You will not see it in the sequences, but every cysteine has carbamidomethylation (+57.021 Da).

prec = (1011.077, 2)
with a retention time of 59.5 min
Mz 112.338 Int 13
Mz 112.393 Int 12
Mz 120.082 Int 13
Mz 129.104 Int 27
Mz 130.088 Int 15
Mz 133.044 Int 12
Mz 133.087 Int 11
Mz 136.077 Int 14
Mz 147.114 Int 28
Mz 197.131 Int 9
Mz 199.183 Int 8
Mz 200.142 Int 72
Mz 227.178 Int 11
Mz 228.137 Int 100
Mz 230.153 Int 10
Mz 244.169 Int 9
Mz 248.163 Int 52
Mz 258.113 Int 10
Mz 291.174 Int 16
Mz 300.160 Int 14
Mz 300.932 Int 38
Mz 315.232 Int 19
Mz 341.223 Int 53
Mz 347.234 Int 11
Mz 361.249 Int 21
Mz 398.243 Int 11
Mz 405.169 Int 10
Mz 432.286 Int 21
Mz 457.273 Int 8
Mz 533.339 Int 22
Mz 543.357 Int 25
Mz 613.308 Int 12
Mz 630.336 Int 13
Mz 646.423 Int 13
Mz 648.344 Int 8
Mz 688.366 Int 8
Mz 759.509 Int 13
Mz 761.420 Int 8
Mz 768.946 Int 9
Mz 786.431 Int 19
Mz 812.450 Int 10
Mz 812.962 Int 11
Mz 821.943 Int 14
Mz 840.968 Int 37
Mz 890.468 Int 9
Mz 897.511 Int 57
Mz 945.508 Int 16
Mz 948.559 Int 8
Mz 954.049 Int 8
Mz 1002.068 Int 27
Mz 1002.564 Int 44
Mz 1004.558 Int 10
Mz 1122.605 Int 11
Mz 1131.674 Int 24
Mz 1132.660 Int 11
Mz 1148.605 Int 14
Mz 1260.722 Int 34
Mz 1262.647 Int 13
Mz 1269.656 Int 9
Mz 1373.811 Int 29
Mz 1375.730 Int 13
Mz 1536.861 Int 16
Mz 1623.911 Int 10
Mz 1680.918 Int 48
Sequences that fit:
1) NLIGSYIEKEDILTALTK (99%)
Monoisotopic mass: 2020.1092 Da | Backbone bonds with an ion: 15 of 17 | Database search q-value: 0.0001 | Source protein: Helicase-exonuclease AddAB subunit AddB (addB, A0AAW9K0A0) | Position in protein: 181-198 | Taxon: Carnobacterium maltaromaticum | Neutral mass: 2020.139 Da
Assignments: 129.104 = y1-H2O, 130.088 = y1-NH3, 136.077 = Imm-Y, 147.114 = y1, 199.183 = internal LI-CO, 200.142 = a2, 227.178 = internal LI, 228.137 = b2, 230.153 = y2-H2O, 248.163 = y2, 341.223 = b3, 361.249 = y3, 398.243 = b4, 432.286 = y4, 533.339 = y5, 630.336 = b6-H2O, 646.423 = y6, 648.344 = b6, 688.366 = b12++, 759.509 = y7, 761.420 = b7, 768.946 = y13++, 786.431 = b14-H2O++, 812.450 = y14++, 821.943 = b15-H2O++, 840.968 = y15++, 890.468 = b8, 897.511 = y16++, 954.049 = y17++, 1002.068 = precursor-H2O++, 1002.564 = precursor-NH3++, 1131.674 = y10, 1260.722 = y11, 1262.647 = b11, 1373.811 = y12, 1375.730 = b12, 1536.861 = y13, 1623.911 = y14, 1680.918 = y15

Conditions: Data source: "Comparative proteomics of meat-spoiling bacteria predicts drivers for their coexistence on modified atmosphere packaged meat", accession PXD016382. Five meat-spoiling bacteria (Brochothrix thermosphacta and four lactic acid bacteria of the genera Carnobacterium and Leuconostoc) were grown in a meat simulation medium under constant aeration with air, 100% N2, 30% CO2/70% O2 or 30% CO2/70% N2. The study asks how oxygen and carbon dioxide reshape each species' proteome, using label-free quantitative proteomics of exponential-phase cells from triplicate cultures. The sample was digested using trypsin. Mass spectrometer: Q Exactive HF-X. Fragmentation method: HCD.